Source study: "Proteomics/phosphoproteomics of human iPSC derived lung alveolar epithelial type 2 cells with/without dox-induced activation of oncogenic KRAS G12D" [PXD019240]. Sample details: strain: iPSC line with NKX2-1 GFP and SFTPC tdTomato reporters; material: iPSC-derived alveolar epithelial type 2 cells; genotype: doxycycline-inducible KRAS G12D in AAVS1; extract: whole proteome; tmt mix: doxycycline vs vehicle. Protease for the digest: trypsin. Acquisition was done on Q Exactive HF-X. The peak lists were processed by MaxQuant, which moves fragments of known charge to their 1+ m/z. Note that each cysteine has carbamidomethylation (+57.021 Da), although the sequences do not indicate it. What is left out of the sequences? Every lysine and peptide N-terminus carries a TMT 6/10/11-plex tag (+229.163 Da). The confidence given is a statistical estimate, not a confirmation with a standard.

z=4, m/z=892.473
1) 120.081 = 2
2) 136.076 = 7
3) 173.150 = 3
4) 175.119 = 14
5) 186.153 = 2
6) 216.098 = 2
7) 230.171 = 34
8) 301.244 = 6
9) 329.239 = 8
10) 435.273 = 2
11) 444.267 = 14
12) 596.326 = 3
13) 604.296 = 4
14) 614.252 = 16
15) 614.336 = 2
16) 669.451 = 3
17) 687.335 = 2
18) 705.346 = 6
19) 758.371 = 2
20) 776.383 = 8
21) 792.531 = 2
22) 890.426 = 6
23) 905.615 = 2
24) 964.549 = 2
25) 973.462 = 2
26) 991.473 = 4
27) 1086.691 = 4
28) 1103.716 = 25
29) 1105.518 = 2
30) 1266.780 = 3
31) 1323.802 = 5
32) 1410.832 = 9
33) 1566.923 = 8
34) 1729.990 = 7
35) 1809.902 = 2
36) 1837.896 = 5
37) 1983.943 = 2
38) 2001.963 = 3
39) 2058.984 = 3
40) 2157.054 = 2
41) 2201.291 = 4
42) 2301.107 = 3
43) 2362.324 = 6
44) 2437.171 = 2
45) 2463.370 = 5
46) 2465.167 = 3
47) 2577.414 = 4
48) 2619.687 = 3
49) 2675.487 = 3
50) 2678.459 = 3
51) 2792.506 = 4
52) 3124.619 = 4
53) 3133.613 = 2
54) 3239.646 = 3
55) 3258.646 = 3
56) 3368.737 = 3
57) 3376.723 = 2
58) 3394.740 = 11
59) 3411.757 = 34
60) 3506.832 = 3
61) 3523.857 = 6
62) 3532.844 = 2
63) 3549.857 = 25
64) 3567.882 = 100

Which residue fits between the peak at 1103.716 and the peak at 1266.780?
The gap equals 163.064 and corresponds to tyrosine (Y), which has a residue mass of 163.063.

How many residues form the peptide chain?
25 residues in total.

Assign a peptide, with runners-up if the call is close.
* VDCTANTNTCNKYGVSGYPTLKIFR | 0.99

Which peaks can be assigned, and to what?
* 120.08 = imm F
* 136.08 = imm Y
* 175.12 = y(1)
* 230.17 = whole tag
* 301.24 = a(1)
* 329.24 = b(1)
* 435.27 = y(3)
* 444.27 = b(2)
* 604.30 = b(3)
* 669.45 = PTLK internal
* 687.34 = b(4)-H2O
* 705.35 = b(4)
* 758.37 = b(5)-H2O
* 776.38 = b(5)
* 792.53 = y(4)
* 890.43 = b(6)
* 905.62 = y(5)
* 973.46 = b(7)-H2O
* 991.47 = b(7)
* 1086.69 = y(7)-NH3
* 1103.72 = y(7)
* 1105.52 = b(8)
* 1266.78 = y(8)
* 1323.80 = y(9)
* 1410.83 = y(10)
* 1566.92 = y(12)
* 1729.99 = y(13)
* 1809.90 = a(12)
* 1837.90 = b(12)
* 1983.94 = b(13)-NH3
* 2157.05 = b(15)
* 2201.29 = y(15)
* 2301.11 = b(17)

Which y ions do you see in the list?
y1, y3, y4, y5, y7, y8, y9, y10, y12, y13 and y15.

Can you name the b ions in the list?
b1, b2, b3, b4, b5, b6, b7, b8, b12, b15 and b17.

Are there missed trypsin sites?
Count: 2. Location: after K12 and K22.